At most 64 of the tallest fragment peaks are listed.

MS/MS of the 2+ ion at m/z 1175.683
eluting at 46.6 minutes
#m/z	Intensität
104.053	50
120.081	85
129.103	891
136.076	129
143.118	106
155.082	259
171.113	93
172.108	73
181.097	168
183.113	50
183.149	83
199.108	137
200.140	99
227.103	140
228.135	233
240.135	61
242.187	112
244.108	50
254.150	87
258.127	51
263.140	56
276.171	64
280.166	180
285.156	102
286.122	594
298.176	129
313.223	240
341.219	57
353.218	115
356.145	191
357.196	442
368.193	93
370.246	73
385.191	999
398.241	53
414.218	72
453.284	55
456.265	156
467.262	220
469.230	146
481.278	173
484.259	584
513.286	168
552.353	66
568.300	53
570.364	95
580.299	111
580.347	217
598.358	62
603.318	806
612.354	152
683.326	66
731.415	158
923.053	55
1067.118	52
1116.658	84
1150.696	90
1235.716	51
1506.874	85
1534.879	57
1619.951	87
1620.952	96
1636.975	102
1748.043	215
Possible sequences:
* IGGIGTVPVGRVETGILKPGMVVT: high, 90%
Modifications: none
Monoisotopic mass: 2349.3454 Da
Matched intensity: 56%
Backbone bonds with an ion: 10 of 23
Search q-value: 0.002
Peptide ends: one end was not made by the enzyme
Residues the ladder does not order: I1-G2, T6-V7, P8-E13, T14-I16, G20-T24
Matched peaks: 104.053 imm. M | 143.118 a2 | 171.113 b2 | 200.140 a3 | 228.135 b3 | 254.150 internal PVG | 280.166 internal TVP-H2O | 285.156 internal GGIG | 286.122 internal PGM | 298.176 internal TVP | 313.223 a4 | 341.219 b4 | 353.218 internal VPVG | 370.246 a5 | 385.191 internal PGMV | 398.241 b5 | 414.218 internal KPGM | 481.278 b6-H2O | 484.259 internal PGMVV | 570.364 a7 | 580.347 b7-H2O | 598.358 b7 | 603.318 y6 | 731.415 y7 | 923.053 b19²⁺ | 1235.716 b13 | 1506.874 b16 | 1619.951 b17 | 1620.952 b17 M+1 | 1748.043 b18

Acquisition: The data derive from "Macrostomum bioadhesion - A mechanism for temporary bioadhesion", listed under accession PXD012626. Sample species: Macrostomum lignano. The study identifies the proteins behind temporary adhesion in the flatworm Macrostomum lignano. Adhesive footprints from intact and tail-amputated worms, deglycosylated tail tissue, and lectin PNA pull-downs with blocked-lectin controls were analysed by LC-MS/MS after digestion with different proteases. The digesting enzyme was trypsin. Fragmentation by HCD; spectra measured on Q Exactive.